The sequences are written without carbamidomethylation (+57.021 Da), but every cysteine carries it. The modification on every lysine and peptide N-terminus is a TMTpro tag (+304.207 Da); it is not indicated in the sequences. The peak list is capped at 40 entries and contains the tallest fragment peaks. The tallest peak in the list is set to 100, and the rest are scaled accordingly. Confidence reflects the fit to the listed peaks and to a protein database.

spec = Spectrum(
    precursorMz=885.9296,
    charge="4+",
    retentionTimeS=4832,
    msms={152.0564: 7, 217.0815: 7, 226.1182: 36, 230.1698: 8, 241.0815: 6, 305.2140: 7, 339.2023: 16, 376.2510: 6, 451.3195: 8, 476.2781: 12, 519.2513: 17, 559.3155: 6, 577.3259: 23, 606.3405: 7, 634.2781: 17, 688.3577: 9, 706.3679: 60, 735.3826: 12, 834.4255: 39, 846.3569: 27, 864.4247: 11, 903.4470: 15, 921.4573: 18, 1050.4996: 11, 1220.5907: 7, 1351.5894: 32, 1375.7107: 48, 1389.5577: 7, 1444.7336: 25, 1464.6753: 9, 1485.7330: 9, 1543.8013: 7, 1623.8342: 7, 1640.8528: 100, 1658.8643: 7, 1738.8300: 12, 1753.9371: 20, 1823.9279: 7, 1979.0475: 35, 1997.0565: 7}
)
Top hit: GNTEQSEEGDLPQLPVS[+79.9663]PKPDDEQSR
ID confidence: 99%
Mods: phosphorylation on S17; Matched intensity: 84%; Cleavages seen: 13 of 25; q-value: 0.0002; Protein match: AT-rich interactive domain-containing protein 5A (Arid5a, Q3U108); Protein's organism: Mus musculus; Neutral mass: 3539.689 Da
Identified fragments: y4+ at 519.2513, y5+ at 634.2781, y7+ at 846.3569, y9+ at 1375.7107, y9++ at 688.3577, y12+ at 1738.8300, b2+ at 476.2781, b3+ at 577.3259, b4+ at 706.3679, b5+ at 834.4255, b6+ at 921.4573, b7+ at 1050.4996, b10+ at 1351.5894, b11+ at 1464.6753, y10-H3PO4+ at 1444.7336, y11-H3PO4+ at 1543.8013, y12-H3PO4+ at 1640.8528, y13-H3PO4+ at 1753.9371, y15-H3PO4+ at 1979.0475, b3-H2O+ at 559.3155, b6-H2O+ at 903.4470, internal SE at 217.0815, internal PQ at 226.1182, internal LPQ at 339.2023, cleaved tag at 305.2140

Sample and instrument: Source species: Mus musculus. Sample details: material: chondrocytes; extract: phosphopeptide enriched (Fe-NTA); fraction: 08. Enzyme used for proteolysis: trypsin. The measurements were made on Orbitrap Fusion Lumos.